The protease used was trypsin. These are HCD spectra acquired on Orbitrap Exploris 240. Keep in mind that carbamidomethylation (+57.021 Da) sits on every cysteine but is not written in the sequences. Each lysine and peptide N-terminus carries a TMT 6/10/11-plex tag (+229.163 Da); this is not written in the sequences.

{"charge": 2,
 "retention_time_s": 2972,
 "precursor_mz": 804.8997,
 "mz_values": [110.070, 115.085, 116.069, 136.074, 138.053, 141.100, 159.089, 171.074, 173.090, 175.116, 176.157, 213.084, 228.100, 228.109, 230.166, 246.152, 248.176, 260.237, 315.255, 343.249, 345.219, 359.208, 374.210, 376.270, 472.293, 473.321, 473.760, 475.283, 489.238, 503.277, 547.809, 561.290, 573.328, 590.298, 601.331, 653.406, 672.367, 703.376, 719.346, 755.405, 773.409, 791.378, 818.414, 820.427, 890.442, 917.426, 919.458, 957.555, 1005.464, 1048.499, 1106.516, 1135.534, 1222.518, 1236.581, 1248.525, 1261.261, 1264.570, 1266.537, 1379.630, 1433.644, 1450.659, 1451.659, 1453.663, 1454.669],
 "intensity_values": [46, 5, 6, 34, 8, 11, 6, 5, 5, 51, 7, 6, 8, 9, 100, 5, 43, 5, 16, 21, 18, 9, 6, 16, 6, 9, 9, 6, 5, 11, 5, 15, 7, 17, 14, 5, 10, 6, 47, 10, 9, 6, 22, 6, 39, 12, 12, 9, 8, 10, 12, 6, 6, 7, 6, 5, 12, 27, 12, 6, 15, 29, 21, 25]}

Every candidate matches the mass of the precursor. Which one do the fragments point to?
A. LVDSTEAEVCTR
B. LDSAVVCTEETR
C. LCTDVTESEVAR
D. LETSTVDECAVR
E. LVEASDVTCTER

LCTDVTESEVAR, candidate C. The b and y ion matches total 2 for A, 2 for B, 15 for C, 5 for D and 2 for E.

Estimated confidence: secure
Interpreted peaks: 230.166 is intact tag; 175.116 is y1; 719.346 is b4; 890.442 is y8; 1266.537 is y11; 818.414 is b5; 343.249 is b1; 345.219 is y3; 315.255 is a1; 561.290 is y5; 1264.570 is b9; 919.458 is b6; 1106.516 is y10; 503.277 is b2; 1048.499 is b7; 1005.464 is y9; 1236.581 is a9; 475.283 is a2; 1135.534 is b8; 1248.525 is y11-H2O; 791.378 is y7; 246.152 is y2